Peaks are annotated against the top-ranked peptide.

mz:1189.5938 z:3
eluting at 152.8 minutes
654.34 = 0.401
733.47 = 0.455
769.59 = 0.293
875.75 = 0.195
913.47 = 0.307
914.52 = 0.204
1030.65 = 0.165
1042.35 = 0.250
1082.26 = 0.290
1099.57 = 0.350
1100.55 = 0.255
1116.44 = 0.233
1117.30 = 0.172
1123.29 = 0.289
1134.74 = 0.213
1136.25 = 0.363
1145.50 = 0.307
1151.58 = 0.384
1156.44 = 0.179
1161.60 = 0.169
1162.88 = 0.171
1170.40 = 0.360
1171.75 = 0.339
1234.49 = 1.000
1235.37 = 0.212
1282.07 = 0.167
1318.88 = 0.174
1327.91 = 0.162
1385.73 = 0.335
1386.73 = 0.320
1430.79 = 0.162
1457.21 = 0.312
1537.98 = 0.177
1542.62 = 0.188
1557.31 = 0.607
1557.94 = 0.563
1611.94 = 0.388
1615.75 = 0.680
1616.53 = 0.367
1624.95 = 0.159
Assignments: {"654.34": "y6", "913.47": "y8 +C(cam)V", "1042.35": "y9 +E", "1099.57": "y10 +G", "1170.40": "y11 +A", "1385.73": "y13 +SQ", "733.47": "b4", "1030.65": "b7 +PSI", "1161.60": "b8 +M", "1537.98": "b11 +YNV", "769.59": "b11(2+)", "1134.74": "b18(2+)", "1234.49": "b20(2+) +QA", "1457.21": "b24(2+)", "1082.26": "b17-18(2+)", "914.52": "y8 M+1", "1100.55": "y10 M+1", "1386.73": "y13 M+1"}
Possible identities:
  (tmtpro)-VSLEPSIMYNVTELNSVSQAGEC(cam)VSTFGSR isolated at M+1 [toss-up]
  (tmtpro)-VSLEPSIMYNVTELN(deam)SVSQAGEC(cam)VSTFGSR [long shot]
  (tmtpro)-VSLEPSIMYNVTELNSVSQ(deam)AGEC(cam)VSTFGSR [long shot]
  (tmtpro)-VSLEPSIMYN(deam)VTELNSVSQAGEC(cam)VSTFGSR [long shot]
Source protein: Trafficking protein particle complex subunit 13 (TRAPPC13, A5PLN9)

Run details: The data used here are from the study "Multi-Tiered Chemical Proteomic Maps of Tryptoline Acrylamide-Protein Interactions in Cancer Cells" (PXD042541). Organism: Homo sapiens. Recorded for this sample: strain: Ramos; material: cells. The protease here was trypsin. Fragmentation was carried out by CID. MS2 resolution: low (0.5 m/z tolerance).